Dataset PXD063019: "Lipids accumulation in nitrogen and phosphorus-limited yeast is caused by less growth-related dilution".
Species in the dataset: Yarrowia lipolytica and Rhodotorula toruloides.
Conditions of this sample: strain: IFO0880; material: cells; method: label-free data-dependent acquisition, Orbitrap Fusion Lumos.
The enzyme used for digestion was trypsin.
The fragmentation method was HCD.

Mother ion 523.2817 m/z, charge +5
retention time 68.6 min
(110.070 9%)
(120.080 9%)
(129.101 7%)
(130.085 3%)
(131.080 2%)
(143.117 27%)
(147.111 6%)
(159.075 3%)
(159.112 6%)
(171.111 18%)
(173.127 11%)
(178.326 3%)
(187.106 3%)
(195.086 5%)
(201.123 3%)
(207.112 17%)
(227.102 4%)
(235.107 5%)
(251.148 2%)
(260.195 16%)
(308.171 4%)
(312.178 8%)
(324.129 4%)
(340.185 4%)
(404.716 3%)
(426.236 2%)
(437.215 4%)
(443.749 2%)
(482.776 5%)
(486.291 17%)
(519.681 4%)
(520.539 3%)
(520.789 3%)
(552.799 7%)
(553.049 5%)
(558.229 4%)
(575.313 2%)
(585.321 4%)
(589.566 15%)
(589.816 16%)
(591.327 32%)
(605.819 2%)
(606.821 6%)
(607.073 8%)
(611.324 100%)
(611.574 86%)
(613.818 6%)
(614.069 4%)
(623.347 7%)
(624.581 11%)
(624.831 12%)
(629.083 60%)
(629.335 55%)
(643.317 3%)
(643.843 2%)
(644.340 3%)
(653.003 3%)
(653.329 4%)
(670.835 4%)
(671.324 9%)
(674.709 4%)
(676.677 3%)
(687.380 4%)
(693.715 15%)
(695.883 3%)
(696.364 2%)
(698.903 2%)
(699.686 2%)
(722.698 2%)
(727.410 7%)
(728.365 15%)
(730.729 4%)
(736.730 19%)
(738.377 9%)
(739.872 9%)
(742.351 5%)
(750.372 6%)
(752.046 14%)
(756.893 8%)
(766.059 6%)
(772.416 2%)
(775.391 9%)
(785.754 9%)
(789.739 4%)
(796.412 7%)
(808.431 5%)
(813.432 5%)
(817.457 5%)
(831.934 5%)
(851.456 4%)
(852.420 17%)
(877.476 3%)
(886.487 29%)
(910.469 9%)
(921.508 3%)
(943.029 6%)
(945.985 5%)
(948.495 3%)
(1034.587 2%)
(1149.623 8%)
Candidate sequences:
1. VASFEGHIPQRPLTDLLDHPELK - confident, 99%
Formula: C118H186N32O35 | Calculated monoisotopic mass: 2611.3758 Da | Precursor mass error: -1.4 ppm | Bonds covered: 15 of 22 | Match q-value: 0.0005
Fragment ions: 110.07 [imm. H]; 120.08 [imm. F]; 129.10 [y1-H2O]; 130.09 [y1-NH3]; 143.12 [a2]; 147.11 [y1]; 171.11 [b2]; 260.20 [y2]; 308.17 [internal GHI]; 312.18 [y5++]; 324.13 [internal EGH]; 340.19 [internal PEL]; 426.24 [y7++]; 437.22 [internal EGHI]; 482.78 [y8++]; 486.29 [y4]; 519.68 [parent-H2O^5]; 591.33 [y15+++]; 623.35 [y5]; 674.71 [y17+++]; 693.72 [y18+++]; 695.88 [y12++]; 736.73 [y19+++]; 738.38 [y6]; 785.75 [y20+++]; 851.46 [y7]; 877.48 [y15-H2O++]; 886.49 [y15++]; 943.03 [y16++]